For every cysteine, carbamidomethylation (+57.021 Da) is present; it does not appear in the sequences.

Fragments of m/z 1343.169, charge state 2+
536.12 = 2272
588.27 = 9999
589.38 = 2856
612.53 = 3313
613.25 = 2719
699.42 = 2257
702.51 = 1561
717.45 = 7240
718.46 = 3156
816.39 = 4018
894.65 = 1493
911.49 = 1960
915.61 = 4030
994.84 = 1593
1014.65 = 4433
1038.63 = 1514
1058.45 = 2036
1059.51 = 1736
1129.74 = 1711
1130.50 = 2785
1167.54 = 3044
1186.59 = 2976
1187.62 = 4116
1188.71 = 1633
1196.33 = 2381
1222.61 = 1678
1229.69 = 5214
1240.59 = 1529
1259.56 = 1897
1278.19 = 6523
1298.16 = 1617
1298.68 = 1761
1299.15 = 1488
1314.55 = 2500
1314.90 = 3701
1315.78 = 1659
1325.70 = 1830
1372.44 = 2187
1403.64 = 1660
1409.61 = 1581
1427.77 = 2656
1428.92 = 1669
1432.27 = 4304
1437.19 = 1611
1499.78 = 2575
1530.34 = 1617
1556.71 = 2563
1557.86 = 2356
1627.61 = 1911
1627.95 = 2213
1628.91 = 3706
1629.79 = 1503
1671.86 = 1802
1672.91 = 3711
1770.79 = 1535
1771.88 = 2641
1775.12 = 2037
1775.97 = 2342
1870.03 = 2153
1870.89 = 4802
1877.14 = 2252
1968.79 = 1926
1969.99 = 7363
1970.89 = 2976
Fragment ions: y6 = 588.27; y6 M+1 = 589.38; b6 = 612.53; y7-H2O = 699.42; y7 = 717.45; y7 M+1 = 718.46; y8 = 816.39; b9-NH3 = 894.65; b9 = 911.49; y9 = 915.61; y10 = 1014.65; b10 = 1058.45; b10 M+1 = 1059.51; y11 or b11 = 1129.74; y22++ = 1130.50; y12 = 1186.59; b12-H2O = 1240.59; y13 = 1314.90; y13 M+1 = 1315.78; y14 = 1427.77; y14 M+1 = 1428.92; b14 = 1499.78; b15 or y15 = 1556.71; y16 = 1627.95; b16 = 1671.86; b17 = 1770.79; y17 = 1775.12; y17 M+1 = 1775.97; b18 = 1870.03; b19 = 1968.79
Best match: MPPTGQPTTFAEIQGDVVVEPVSGTK - secure, 99%
Modifications: none; Theoretical neutral mass: 2684.3367 Da; Matched intensity: 49%; Source protein: Uncharacterized protein (AB1Y20_015490, A0AB34K346); Species: Prymnesium parvum; Stretches of unproven order: M1-T4, G5-Q6, P7-T9, A11-E12, G15-D16, P21-K26

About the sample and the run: Species of origin: Prymnesium parvum. Enzymatic digestion was performed using trypsin. Instrument = Orbitrap Fusion; fragmentation = CID. Fragment masses are of low resolution, good to about 0.5 m/z.